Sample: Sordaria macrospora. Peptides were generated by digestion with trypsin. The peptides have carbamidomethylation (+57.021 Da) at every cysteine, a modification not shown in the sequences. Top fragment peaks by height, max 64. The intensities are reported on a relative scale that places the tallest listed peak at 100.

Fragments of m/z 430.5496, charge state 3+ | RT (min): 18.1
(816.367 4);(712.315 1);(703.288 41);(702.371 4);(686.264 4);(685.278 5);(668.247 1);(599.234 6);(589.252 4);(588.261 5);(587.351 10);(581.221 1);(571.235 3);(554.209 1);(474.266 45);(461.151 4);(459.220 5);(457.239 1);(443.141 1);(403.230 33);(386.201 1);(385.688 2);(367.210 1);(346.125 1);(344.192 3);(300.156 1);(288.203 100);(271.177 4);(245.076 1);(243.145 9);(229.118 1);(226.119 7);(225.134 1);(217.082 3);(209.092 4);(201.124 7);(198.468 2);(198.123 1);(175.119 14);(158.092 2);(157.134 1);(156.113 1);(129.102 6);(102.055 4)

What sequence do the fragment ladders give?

The precursor ion at m/z 430.5496 carries charge 3+, so its neutral mass is 1288.627 Da.

The y ions, taken from the C-terminus, build up from water plus a proton (19.018):
y1 175.119: +156.101 = R
y2 288.203: +113.084 = L/I
y3 403.230: +115.027 = D
y4 474.266: +71.036 = A
y5 587.351: +113.085 = L/I
y6 702.371: +115.020 = D
Last y ion to MH+: 587.26 = an unassigned stretch

b ions in order from the N-terminus, measured from a proton (1.007):
b2 243.145: +242.138 = a gap that could be E + L/I, or K + N
b3 344.192: +101.047 = T
b4 459.220: +115.028 = D
b5 588.261: +129.041 = E
b6 703.288: +115.027 = D
b7 816.367: +113.079 = L/I

What the steps support is [242.138 Da]TDEDLADLR; they leave the rest open. Any L could be I.

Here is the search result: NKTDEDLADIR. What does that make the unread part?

NK weighs 242.138, for the gap of 242.138.
Total: 1288.626 Da calculated, 1288.627 Da from the precursor.

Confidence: 0.98
Peak labels:
288.203  y2
474.266  y4
703.288  b6
403.230  y3
175.119  y1
587.351  y5
243.145  b2
226.119  b2-NH3
201.124  int. DL-CO
685.278  b6-H2O
459.220  b4
588.261  b5
461.151  int. TDED
271.177  y2-NH3
686.264  b6-NH3
816.367  b7
102.055  imm(E)
702.371  y6
344.192  b3
217.082  int. TD
571.235  b5-NH3
158.092  y1-NH3
386.201  y3-NH3
346.125  int. TDE
300.156  int. DLA
229.118  int. DL
457.239  y4-NH3
245.076  int. DE
225.134  b2-H2O